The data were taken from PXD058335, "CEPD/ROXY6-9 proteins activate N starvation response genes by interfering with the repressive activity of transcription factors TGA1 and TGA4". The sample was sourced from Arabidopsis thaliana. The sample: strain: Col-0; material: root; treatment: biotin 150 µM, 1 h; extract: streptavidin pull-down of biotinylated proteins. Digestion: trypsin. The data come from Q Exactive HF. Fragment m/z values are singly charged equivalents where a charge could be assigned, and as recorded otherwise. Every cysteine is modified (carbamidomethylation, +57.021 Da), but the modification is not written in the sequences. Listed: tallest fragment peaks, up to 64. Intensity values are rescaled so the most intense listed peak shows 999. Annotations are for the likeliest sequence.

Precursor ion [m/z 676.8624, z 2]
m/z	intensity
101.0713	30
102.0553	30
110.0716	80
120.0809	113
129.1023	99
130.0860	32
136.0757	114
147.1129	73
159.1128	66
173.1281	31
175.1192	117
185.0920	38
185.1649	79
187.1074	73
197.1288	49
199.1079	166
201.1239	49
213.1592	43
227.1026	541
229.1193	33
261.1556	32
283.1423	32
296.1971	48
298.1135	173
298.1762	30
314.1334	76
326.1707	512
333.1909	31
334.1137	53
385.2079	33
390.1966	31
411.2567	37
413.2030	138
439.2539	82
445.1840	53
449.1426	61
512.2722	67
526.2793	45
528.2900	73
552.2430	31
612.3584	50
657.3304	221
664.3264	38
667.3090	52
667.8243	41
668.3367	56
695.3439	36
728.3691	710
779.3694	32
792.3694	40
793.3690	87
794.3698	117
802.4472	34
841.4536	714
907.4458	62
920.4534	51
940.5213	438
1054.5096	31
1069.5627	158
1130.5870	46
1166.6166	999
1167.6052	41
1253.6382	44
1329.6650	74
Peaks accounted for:
ion	m/z
y(1)	175.1192
y(4)	528.2900
y(5)	657.3304
y(6)	728.3691
y(7)	841.4536
y(8)	940.5213
y(9)	1069.5627
y(10)	1166.6166
y(11)	1253.6382
b(2)	187.1074
b(4)	413.2030
b(5)	512.2722
y(9)-H2O++	526.2793
a(2)	159.1128
a(4)	385.2079
internal TV-CO	173.1281
internal SP	185.0920
internal VI-CO	185.1649
internal PE-CO	199.1079
internal TV	201.1239
internal VI	213.1592
internal PE	227.1026
internal EV	229.1193
internal SPE	314.1334
internal PEV	326.1707
internal PEVI	439.2539
E immonium	102.0553
H immonium	110.0716
Best candidate: VSPEVIAEH(ox)TVR (likely, 70%); else something unlisted (long shot, 30%)